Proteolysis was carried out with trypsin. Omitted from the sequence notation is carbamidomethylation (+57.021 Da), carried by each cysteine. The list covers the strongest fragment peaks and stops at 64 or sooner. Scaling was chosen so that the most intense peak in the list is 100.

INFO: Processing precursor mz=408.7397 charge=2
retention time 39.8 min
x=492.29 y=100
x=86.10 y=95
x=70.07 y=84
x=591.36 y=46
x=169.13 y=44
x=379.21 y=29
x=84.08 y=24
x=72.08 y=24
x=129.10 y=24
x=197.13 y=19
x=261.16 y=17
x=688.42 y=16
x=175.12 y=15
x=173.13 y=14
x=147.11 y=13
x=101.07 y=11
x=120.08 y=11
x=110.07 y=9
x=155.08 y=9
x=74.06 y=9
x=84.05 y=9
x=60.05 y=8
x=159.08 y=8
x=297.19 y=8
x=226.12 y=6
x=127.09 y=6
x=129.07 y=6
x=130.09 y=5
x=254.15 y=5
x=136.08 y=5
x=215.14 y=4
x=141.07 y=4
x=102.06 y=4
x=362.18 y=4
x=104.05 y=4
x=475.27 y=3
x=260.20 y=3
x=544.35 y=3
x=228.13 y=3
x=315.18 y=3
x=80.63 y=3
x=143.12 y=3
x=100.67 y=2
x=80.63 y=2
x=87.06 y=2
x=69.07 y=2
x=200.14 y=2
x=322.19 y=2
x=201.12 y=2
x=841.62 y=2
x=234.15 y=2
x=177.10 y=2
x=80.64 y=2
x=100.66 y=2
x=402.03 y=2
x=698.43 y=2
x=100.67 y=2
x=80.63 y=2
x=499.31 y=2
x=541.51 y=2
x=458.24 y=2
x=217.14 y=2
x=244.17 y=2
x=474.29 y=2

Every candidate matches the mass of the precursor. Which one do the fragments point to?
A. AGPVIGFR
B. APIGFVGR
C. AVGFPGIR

It's A: AGPVIGFR.

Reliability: high, 99%
What each peak is:
70.07	imm(P)
72.08	imm(V)
86.10	imm(L/I)
101.07	a2+
120.08	imm(F)
127.09	GP-CO internal
129.07	b2+
155.08	GP internal
169.13	PV-CO internal
175.12	y1+
197.13	PV internal
226.12	b3+
254.15	GPV internal
322.19	y2+
362.18	y3-NH3+
379.21	y3+
475.27	y4-NH3+
492.29	y4+
591.36	y5+
688.42	y6+